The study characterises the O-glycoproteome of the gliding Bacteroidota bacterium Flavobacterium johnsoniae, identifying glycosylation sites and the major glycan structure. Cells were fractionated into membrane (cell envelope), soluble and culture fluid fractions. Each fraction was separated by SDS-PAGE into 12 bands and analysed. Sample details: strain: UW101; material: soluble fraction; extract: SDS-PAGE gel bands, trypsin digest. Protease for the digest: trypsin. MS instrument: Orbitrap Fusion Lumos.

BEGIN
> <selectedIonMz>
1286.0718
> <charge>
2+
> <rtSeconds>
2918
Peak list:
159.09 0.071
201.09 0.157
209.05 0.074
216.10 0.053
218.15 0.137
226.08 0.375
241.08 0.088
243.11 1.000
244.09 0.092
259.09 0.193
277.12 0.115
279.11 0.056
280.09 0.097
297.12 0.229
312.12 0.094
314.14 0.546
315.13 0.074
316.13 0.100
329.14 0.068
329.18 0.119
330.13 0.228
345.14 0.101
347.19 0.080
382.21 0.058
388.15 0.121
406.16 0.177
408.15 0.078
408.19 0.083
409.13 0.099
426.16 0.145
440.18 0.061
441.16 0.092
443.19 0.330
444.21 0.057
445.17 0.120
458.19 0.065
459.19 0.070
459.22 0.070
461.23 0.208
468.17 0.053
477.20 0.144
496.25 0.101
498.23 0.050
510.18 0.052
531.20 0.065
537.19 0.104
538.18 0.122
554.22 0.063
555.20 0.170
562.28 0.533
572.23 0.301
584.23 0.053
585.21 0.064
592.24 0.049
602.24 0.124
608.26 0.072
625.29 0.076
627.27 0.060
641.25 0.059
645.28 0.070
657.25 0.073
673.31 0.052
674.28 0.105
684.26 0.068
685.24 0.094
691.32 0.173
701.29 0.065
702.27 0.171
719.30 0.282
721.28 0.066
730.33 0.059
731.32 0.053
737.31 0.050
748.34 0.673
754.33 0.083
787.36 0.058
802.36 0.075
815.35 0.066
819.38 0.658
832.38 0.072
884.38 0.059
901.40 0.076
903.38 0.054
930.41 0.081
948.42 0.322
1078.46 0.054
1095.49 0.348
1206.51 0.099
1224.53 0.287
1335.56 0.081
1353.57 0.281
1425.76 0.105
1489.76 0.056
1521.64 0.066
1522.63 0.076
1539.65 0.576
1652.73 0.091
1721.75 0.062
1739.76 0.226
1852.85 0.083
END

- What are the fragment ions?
  218.15 -> y2, 347.19 -> y3, 461.23 -> y4, 562.28 -> y5, 691.32 -> y6, 748.34 -> y7, 819.38 -> y8, 948.42 -> y9, 1095.49 -> y10, 1224.53 -> y11, 1353.57 -> y12, 1539.65 -> y13, 1652.73 -> y14, 1739.76 -> y15, 1852.85 -> y16, 243.11 -> b2, 314.14 -> b3, 443.19 -> b4, 572.23 -> b5, 719.30 -> b6, 832.38 -> b7, 329.18 -> y3-H2O, 444.21 -> y4-NH3, 673.31 -> y6-H2O, 730.33 -> y7-H2O, 731.32 -> y7-NH3, 802.36 -> y8-NH3, 930.41 -> y9-H2O, 1078.46 -> y10-NH3, 1206.51 -> y11-H2O, 1335.56 -> y12-H2O, 1521.64 -> y13-H2O, 1522.63 -> y13-NH3, 1721.75 -> y15-H2O, 226.08 -> b2-NH3, 297.12 -> b3-NH3, 426.16 -> b4-NH3, 554.22 -> b5-H2O, 555.20 -> b5-NH3, 701.29 -> b6-H2O, 702.27 -> b6-NH3, 815.35 -> b7-NH3, 901.40 -> b8-H2O, 201.09 -> internal-AE, 216.10 -> internal-TN, 241.08 -> internal-EE-H2O, 244.09 -> internal-NE, 259.09 -> internal-EE, 277.12 -> internal-EF, 312.12 -> internal-AEE-H2O, 315.13 -> internal-NEA, 316.13 -> internal-WE, 329.14 -> internal-QAE, 330.13 -> internal-AEE, 345.14 -> internal-ETN, 388.15 -> internal-EEF-H2O, 406.16 -> internal-EEF, 445.17 -> internal-WEE, 458.19 -> internal-QAEE, 477.20 -> internal-AEEF, 592.24 -> internal-WEEF, 159.09 -> imm. W

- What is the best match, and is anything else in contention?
  1. NQAEEFISIWEEFEAGETNEAK: 99%